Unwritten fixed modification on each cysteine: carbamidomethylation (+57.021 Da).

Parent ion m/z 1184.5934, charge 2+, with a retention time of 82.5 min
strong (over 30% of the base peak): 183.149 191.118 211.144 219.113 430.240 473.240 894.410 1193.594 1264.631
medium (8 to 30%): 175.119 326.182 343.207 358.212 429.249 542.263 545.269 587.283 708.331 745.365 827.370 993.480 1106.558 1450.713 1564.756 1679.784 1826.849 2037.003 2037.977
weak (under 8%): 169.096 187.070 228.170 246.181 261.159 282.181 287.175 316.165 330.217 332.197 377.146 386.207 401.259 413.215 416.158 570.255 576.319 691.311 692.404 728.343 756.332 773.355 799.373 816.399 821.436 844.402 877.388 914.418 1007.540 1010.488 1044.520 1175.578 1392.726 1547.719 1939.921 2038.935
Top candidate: AFLPLFDNWASLVWYDSPAR [confident, 99%]
Modifications: none
Elemental formula: C115H158N26O29
Calculated monoisotopic mass: 2367.1688 Da
Bonds covered: 17 of 19
Species: Escherichia coli
Ions assigned:
175.119 → y1
343.207 → y3
430.240 → y4
545.269 → y5
708.331 → y6
894.410 → y7
993.480 → y8
1106.558 → y9
1193.594 → y10
1264.631 → y11
1450.713 → y12
1564.756 → y13
1679.784 → y14
1826.849 → y15
1939.921 → y16
2037.003 → y17
219.113 → b2
332.197 → b3
429.249 → b4
1175.578 → b10
326.182 → y3-NH3
413.215 → y4-NH3
691.311 → y6-NH3
877.388 → y7-NH3
1547.719 → y13-NH3
1010.488 → y17-NH3²⁺
191.118 → a2
169.096 → internal-PA
183.149 → internal-LP-CO
211.144 → internal-LP
261.159 → internal-FL
358.212 → internal-FLP
377.146 → internal-FDN
416.158 → internal-DNW
473.240 → internal-PLFD
587.283 → internal-PLFDN

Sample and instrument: The sample under study is from Escherichia coli. Protease for the digest: trypsin. The instrument in this experiment was Q Exactive; ions were fragmented by HCD.